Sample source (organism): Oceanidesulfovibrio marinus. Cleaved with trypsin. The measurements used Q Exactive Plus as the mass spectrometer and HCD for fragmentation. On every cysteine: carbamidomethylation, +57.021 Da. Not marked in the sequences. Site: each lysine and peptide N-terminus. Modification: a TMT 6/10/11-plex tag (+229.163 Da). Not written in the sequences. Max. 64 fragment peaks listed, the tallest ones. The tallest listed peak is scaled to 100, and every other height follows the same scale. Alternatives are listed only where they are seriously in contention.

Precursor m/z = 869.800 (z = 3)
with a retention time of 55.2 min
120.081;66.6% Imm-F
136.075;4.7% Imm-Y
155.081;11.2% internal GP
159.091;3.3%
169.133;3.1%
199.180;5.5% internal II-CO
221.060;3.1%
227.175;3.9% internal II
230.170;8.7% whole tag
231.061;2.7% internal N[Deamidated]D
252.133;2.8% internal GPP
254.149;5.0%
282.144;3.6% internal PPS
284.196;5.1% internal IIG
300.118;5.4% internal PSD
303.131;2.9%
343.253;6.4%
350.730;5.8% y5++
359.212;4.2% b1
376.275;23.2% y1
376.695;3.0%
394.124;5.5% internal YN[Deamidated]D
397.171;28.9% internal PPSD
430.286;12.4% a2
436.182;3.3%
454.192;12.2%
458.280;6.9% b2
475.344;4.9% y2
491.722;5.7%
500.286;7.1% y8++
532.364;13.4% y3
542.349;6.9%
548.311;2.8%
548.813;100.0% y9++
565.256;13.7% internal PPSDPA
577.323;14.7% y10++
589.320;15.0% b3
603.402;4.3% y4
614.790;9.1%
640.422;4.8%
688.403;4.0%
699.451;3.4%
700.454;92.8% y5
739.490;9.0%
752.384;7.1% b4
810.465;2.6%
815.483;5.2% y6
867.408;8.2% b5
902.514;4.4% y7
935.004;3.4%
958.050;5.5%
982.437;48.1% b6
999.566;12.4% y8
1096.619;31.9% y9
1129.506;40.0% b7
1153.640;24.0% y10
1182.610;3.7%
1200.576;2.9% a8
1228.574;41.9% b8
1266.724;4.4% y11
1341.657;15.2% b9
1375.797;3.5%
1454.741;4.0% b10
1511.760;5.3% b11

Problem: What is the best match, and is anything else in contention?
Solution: EVMYN[Deamidated]DFVIIGPPSDPAGVK [0.99]

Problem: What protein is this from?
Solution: Tungsten ABC transporter substrate-binding protein (DQK91_04890, A0A6P1ZKL6), residues 101 to 120.